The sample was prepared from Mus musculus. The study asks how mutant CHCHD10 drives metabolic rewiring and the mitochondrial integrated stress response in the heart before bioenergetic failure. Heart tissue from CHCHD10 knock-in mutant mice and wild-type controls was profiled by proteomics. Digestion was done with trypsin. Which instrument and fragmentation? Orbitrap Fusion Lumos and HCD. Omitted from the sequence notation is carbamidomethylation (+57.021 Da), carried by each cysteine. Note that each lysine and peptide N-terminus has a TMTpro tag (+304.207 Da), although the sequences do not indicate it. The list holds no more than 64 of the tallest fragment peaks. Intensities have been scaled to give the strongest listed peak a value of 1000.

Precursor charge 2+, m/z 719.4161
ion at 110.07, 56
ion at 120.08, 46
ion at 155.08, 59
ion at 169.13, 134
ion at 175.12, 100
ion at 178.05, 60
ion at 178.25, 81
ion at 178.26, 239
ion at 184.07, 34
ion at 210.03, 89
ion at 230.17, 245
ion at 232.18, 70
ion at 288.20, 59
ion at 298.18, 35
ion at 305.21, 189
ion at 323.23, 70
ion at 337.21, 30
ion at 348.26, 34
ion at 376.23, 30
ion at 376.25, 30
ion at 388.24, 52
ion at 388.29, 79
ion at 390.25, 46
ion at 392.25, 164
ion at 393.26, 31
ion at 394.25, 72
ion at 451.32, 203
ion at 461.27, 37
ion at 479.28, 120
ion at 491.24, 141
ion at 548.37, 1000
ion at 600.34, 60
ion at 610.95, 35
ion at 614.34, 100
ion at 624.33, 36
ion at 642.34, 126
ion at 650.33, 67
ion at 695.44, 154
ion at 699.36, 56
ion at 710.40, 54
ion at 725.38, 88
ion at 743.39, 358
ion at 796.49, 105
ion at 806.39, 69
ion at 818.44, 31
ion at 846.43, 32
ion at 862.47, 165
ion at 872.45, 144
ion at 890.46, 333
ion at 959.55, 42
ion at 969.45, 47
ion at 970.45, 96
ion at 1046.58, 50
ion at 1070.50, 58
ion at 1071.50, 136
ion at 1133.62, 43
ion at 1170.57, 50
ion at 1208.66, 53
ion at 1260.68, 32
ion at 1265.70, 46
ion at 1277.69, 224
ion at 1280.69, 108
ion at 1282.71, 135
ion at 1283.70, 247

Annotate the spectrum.
y2 548.37, b4 743.39, b5 890.46, y1 451.32, intact tag 305.21, a5 862.47, b1 392.25, y3 695.44, b5-H2O 872.45, b3 642.34, b2 479.28, y4 796.49, a3 614.34, b4-H2O 725.38, y6 1046.58, imm F 120.08, y5 959.55, b2-H2O 461.27, b3-H2O 624.33

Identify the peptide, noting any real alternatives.
SSYTFPK, probability 99%

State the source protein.
Enoyl-CoA delta isomerase 2 (Eci2, Q9WUR2), residues 280 to 286.

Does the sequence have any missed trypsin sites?
No.

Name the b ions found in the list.
b1, b2, b3, b4 and b5.